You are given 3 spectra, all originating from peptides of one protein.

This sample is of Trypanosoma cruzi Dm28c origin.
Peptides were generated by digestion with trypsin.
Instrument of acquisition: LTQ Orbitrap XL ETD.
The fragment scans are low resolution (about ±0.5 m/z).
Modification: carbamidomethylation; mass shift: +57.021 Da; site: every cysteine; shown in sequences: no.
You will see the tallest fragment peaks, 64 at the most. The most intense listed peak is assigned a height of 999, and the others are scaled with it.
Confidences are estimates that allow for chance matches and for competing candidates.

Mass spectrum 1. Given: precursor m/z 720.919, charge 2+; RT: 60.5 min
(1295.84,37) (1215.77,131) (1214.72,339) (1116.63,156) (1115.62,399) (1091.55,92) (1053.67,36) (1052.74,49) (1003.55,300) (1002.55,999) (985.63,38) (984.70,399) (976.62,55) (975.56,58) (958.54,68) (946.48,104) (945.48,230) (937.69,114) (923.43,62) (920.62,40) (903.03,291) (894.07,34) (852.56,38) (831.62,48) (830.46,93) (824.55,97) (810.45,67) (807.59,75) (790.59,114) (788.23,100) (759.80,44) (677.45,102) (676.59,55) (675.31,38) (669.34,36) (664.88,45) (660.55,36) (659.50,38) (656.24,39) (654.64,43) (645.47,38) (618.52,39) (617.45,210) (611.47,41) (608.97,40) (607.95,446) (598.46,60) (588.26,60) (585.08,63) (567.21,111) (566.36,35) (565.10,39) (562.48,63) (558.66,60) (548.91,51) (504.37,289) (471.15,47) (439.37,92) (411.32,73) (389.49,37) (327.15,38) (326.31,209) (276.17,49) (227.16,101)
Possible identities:
* LIVIGDNVIDLEK, almost certain
Peak labels: 227.16 [b2], 276.17 [y2], 326.31 [b3], 411.32 [a4], 439.37 [b4], 504.37 [y4], 607.95 [y11++], 611.47 [b6], 617.45 [y5], 618.52 [y5 13C], 807.59 [b8-NH3], 824.55 [b8], 830.46 [y7], 831.62 [y7 13C], 920.62 [b9-NH3], 937.69 [b9], 945.48 [y8], 946.48 [y8 13C], 1002.55 [y9], 1003.55 [y9 13C], 1052.74 [b10], 1053.67 [b10 13C], 1115.62 [y10], 1116.63 [y10 13C], 1214.72 [y11], 1215.77 [y11 13C]

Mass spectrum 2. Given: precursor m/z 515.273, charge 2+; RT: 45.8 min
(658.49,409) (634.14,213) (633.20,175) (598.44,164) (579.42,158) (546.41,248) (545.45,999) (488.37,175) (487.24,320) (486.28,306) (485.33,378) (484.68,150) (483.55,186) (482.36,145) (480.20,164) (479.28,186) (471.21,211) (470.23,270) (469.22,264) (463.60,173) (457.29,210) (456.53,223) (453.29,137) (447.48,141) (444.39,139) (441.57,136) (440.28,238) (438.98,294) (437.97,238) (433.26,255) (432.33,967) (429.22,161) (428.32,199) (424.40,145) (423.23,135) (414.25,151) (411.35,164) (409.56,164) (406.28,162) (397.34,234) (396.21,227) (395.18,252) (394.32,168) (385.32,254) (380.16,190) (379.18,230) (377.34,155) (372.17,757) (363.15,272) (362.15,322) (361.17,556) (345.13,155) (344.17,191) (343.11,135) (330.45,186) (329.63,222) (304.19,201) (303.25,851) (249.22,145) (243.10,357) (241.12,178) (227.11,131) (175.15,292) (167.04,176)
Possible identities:
* (-17.03)-QMELLEKR, almost certain
Peak labels: 175.15 [y1], 243.10 [b2], 303.25 [y2], 344.17 [a3], 372.17 [b3], 414.25 [y3-H2O], 432.33 [y3], 433.26 [y3 13C], 485.33 [b4], 545.45 [y4], 546.41 [y4 13C], 598.44 [b5], 658.49 [y5]

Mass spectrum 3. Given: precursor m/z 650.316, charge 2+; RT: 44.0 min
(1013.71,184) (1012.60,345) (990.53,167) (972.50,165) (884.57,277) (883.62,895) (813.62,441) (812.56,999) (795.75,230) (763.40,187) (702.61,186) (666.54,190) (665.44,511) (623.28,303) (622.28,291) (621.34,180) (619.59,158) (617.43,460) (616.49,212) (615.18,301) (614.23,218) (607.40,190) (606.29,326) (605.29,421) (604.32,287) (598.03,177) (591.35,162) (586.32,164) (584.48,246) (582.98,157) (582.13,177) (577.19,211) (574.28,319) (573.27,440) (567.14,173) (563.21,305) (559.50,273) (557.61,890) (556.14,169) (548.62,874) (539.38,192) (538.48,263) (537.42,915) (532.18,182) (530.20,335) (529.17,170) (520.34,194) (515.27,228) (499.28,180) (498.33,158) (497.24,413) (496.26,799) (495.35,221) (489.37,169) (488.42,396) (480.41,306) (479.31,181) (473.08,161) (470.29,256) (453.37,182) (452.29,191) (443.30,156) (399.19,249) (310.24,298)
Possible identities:
* DATEAFQGGIYK, almost certain
Peak labels: 310.24 [y2], 399.19 [b4-H2O], 470.29 [b5-H2O], 480.41 [y4], 488.42 [b5], 489.37 [b5 13C], 520.34 [y5-NH3], 537.42 [y5], 538.48 [y5 13C], 557.61 [y10++], 665.44 [y6], 666.54 [y6 13C], 763.40 [b7], 812.56 [y7], 813.62 [y7 13C], 883.62 [y8], 884.57 [y8 13C], 972.50 [b10-H2O], 990.53 [b10], 1012.60 [y9], 1013.71 [y9 13C]

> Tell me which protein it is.
Fatty acid desaturase (TCDM_09541, V5D5L9).

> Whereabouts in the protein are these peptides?
QMELLEKR (177-184), LIVIGDNVIDLEK (211-223), DATEAFQGGIYK (258-269).

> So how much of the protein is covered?
Coverage: 33 of 289 residues, 11%.